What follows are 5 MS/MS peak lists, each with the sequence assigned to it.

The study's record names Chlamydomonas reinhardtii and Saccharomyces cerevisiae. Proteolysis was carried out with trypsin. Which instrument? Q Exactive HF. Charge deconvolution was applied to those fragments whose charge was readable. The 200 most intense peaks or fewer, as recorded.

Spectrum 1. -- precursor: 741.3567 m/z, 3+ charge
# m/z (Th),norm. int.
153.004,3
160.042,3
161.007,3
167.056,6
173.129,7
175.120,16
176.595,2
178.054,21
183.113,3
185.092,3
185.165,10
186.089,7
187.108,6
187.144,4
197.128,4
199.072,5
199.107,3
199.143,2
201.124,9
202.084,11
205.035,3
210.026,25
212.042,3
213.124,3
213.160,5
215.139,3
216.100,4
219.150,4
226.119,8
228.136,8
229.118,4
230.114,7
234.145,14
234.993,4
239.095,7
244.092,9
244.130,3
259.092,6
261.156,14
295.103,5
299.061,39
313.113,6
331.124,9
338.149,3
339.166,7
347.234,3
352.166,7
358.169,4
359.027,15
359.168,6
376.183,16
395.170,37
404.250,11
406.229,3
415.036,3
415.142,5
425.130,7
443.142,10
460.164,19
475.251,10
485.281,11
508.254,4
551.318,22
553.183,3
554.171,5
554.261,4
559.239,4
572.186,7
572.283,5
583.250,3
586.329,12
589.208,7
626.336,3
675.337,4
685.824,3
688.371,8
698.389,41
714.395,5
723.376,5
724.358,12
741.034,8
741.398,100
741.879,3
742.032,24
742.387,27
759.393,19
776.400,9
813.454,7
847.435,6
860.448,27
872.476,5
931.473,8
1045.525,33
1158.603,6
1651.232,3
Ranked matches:
* (ac)-SSNEEVFTQINATANVVDNK (0.99)
Modifications: acetylation on the N-terminus
Calculated monoisotopic mass: 2221.0499 Da
Share of listed intensity explained: 22%
Organism: Saccharomyces cerevisiae
Observed mass: 2221.048 Da
Explained peaks: 199.07 [b2-H2O], 244.13 [y2-NH3], 261.16 [y2], 313.11 [b3-H2O], 331.12 [b3], 358.17 [y3-H2O], 376.18 [y3], 443.14 [b4-NH3], 460.16 [b4], 475.25 [y4], 572.19 [b5-NH3], 589.21 [b5], 688.37 [y6], 759.39 [y7], 860.45 [y8], 931.47 [y9], 1045.53 [y10], 1158.60 [y11]

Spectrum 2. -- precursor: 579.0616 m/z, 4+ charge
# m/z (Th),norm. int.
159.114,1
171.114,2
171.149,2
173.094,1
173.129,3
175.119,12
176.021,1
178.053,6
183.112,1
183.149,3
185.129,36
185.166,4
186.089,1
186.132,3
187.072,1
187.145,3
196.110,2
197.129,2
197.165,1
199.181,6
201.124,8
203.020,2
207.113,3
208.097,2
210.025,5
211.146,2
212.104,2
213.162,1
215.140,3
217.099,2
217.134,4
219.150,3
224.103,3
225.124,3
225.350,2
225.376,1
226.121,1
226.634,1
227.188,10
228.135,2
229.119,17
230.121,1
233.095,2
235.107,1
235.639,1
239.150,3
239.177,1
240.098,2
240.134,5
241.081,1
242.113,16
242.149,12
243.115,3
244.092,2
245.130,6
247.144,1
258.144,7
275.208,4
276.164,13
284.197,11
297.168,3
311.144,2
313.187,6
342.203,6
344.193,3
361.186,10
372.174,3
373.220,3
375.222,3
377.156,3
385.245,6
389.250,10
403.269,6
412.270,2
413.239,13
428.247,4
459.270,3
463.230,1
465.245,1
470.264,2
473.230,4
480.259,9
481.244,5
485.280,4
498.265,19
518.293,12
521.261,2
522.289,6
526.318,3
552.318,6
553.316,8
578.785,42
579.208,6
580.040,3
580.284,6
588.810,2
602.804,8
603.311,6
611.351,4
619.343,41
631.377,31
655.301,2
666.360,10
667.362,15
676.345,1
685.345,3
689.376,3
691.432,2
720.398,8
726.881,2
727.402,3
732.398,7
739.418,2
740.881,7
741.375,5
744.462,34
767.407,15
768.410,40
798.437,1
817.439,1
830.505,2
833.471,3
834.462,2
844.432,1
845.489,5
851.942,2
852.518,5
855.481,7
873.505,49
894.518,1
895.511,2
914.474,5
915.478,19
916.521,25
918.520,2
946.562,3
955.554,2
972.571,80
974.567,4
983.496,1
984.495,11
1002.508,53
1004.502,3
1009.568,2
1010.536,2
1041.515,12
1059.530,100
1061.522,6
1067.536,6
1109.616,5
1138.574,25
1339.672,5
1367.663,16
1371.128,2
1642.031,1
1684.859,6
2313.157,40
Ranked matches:
* KGPNTIQEQAHYIITPFVEK (0.90)
Modifications: none
Calculated monoisotopic mass: 2312.2165 Da
Share of listed intensity explained: 14%
Organism: Saccharomyces cerevisiae
Observed mass: 2312.217 Da
Explained peaks: 258.14 [y2-H2O], 297.17 [b6-H2O++], 375.22 [y3], 480.26 [b5-H2O], 481.24 [b5-NH3], 498.27 [b5], 522.29 [y4], 602.80 [b11++], 603.31 [b11++ isotope], 611.35 [b6], 619.34 [y5], 720.40 [y6], 739.42 [b7], 740.88 [b13++], 833.47 [y7], 851.94 [y14++], 946.56 [y8], 1010.54 [b18-H2O++], 1067.54 [b10], 1109.62 [y9], 1339.67 [a12], 1367.66 [b12], 1684.86 [y14-H2O]

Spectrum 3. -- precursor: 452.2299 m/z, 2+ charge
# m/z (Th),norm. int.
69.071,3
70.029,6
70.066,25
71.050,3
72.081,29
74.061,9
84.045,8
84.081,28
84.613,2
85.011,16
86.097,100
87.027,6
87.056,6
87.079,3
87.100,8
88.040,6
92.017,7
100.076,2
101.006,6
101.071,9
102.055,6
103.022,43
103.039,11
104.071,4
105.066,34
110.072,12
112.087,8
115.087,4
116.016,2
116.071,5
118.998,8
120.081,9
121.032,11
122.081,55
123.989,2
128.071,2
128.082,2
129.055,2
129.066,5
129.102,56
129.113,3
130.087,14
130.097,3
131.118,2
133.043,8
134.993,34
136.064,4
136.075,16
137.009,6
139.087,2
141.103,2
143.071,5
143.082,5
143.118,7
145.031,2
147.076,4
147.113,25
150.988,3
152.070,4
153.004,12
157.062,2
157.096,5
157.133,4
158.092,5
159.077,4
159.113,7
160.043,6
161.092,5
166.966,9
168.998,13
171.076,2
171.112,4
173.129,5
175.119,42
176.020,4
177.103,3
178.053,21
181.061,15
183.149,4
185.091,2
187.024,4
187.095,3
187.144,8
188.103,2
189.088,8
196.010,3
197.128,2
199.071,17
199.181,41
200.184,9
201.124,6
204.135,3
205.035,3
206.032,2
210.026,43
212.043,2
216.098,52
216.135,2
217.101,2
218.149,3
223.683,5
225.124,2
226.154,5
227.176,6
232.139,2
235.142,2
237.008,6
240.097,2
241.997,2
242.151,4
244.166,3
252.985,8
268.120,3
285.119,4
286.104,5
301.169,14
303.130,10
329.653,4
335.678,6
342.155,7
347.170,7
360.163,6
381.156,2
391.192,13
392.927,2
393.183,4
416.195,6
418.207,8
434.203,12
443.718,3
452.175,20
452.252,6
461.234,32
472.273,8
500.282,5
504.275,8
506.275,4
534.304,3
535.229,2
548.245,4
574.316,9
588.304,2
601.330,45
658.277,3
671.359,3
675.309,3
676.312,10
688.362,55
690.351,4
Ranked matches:
* SQSPISER (0.95)
Modifications: none
Calculated monoisotopic mass: 902.4458 Da
Share of listed intensity explained: 30%
Organism: Saccharomyces cerevisiae
Observed mass: 902.445 Da
Explained peaks: 70.07 [imm. P], 84.05 [imm. E-H2O], 86.10 [imm. L/I], 101.07 [imm. Q], 102.06 [imm. E], 112.09 [imm. R-NH3], 129.11 [imm. R], 158.09 [y1-NH3], 175.12 [y1], 188.10 [a2], 199.07 [b2-NH3], 216.10 [b2], 217.10 [b2 isotope], 285.12 [b3-H2O], 286.10 [b3-NH3], 301.17 [y5++], 303.13 [b3], 335.68 [y6-H2O++], 391.19 [y3], 443.72 [precursor-NH3++], 504.28 [y4], 601.33 [y5], 688.36 [y6]

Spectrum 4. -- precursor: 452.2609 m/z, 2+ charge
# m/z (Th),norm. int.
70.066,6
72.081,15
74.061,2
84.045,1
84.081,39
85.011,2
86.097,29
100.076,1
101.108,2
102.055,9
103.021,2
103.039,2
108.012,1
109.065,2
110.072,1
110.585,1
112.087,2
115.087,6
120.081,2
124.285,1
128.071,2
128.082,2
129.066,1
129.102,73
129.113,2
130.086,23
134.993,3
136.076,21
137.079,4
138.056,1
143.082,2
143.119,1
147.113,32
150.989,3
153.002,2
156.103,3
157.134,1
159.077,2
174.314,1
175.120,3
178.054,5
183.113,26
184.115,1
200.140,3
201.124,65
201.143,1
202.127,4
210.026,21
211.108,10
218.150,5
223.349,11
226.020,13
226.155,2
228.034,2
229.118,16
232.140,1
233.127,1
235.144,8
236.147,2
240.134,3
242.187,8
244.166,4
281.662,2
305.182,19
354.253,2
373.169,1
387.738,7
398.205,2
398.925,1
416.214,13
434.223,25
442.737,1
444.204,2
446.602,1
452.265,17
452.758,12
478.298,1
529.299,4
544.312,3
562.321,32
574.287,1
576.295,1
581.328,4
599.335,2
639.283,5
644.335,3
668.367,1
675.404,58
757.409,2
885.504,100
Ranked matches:
* EVLKESAK (0.99)
Modifications: none
Calculated monoisotopic mass: 902.5073 Da
Share of listed intensity explained: 62%
Organism: Saccharomyces cerevisiae
Observed mass: 902.507 Da
Explained peaks: 72.08 [imm. V], 84.05 [imm. E-H2O], 84.08 [imm. K-NH3], 86.10 [imm. L/I], 101.11 [imm. K], 102.06 [a1], 129.10 [y1-H2O], 130.09 [y1-NH3], 147.11 [y1], 159.08 [int SA], 200.14 [y2-H2O], 201.12 [a2], 201.14 [y2-H2O isotope], 202.13 [a2 isotope], 211.11 [b2-H2O], 218.15 [y2], 229.12 [b2], 242.19 [int LK], 281.66 [y5++], 305.18 [y3], 387.74 [y7++], 416.21 [y4-H2O], 434.22 [y4], 452.27 [precursor++], 544.31 [y5-H2O], 562.32 [y5], 581.33 [b5-H2O], 599.34 [b5], 668.37 [b6-H2O], 675.40 [y6], 757.41 [b7]

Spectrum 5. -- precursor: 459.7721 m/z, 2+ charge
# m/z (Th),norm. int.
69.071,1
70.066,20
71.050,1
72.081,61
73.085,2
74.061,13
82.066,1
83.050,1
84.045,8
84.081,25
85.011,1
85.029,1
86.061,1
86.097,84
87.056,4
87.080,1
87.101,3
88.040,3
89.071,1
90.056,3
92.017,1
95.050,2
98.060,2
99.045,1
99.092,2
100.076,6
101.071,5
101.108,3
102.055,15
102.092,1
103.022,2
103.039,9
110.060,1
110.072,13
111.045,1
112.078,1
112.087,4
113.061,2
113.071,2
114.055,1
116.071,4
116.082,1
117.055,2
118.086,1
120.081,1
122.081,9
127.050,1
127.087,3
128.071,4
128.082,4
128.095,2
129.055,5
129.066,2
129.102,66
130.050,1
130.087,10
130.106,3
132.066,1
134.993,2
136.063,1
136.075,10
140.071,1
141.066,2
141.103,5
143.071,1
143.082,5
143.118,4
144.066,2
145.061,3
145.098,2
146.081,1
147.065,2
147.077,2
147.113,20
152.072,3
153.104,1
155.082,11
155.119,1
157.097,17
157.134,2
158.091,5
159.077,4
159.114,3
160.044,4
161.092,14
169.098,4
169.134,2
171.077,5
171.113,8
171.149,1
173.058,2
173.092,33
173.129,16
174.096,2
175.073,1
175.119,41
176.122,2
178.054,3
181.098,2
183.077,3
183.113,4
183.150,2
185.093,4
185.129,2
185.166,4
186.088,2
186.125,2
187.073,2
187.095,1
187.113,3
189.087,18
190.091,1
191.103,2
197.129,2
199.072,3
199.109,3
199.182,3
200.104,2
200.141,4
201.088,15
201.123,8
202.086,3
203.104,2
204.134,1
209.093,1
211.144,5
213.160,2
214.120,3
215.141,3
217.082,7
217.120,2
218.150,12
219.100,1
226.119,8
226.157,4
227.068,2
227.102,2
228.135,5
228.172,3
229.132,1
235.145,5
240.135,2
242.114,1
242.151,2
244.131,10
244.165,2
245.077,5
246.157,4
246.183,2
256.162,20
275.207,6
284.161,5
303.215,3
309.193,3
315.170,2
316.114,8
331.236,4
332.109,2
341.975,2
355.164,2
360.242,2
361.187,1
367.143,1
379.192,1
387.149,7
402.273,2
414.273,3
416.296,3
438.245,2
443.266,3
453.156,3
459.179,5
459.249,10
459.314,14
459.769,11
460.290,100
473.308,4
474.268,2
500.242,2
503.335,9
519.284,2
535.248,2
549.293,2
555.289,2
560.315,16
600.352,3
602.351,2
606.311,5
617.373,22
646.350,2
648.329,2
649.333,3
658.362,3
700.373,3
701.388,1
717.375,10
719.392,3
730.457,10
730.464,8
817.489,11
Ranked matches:
* TSLNSIKR (0.99)
Modifications: none
Calculated monoisotopic mass: 917.5294 Da
Share of listed intensity explained: 25%
Observed mass: 917.530 Da
Explained peaks: 74.06 [a1], 84.08 [imm. K-NH3], 86.10 [imm. L/I], 87.06 [imm. N], 87.10 [imm. L/I isotope], 101.11 [imm. K], 112.09 [imm. R-NH3], 158.09 [y1-NH3], 161.09 [a2], 171.08 [b2-H2O], 175.12 [y1], 176.12 [y1 isotope], 189.09 [b2], 190.09 [b2 isotope], 284.16 [b3-H2O], 303.22 [y2], 309.19 [y5++], 416.30 [y3], 459.77 [precursor++], 503.34 [y4], 600.35 [y5-NH3], 617.37 [y5], 730.46 [y6], 817.49 [y7]